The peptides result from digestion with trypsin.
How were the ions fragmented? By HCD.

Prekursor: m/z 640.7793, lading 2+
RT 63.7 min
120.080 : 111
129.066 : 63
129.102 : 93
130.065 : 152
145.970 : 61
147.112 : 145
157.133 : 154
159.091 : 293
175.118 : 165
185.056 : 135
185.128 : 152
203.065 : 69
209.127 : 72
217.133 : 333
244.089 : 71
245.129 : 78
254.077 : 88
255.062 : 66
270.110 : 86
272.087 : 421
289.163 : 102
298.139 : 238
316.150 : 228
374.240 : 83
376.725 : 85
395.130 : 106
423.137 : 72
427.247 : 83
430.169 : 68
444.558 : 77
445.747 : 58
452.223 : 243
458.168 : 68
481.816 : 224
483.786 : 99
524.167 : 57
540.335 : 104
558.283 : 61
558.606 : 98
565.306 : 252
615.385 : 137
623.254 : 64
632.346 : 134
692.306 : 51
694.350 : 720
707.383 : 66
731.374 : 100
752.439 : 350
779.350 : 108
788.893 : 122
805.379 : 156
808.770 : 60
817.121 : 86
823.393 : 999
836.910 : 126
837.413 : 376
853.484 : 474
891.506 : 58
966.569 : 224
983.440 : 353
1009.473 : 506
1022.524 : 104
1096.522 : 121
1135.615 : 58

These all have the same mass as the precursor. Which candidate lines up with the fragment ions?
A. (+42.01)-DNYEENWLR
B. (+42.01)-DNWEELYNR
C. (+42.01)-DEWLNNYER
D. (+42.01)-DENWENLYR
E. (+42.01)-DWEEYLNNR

(+42.01)-DNWEELYNR (B). Matched b and y ion counts: 3 for A, 9 for B, 1 for C, 3 for D and 2 for E.

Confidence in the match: near certain
Assigned peaks: 175.118 y(1), 289.163 y(2), 452.223 y(3), 565.306 y(4), 694.350 y(5), 823.393 y(6), 1009.473 y(7), 272.087 b(2), 458.168 b(3), 805.379 y(6)-H2O, 254.077 b(2)-H2O, 255.062 b(2)-NH3, 244.089 a(2), 430.169 a(3), 159.091 immonium W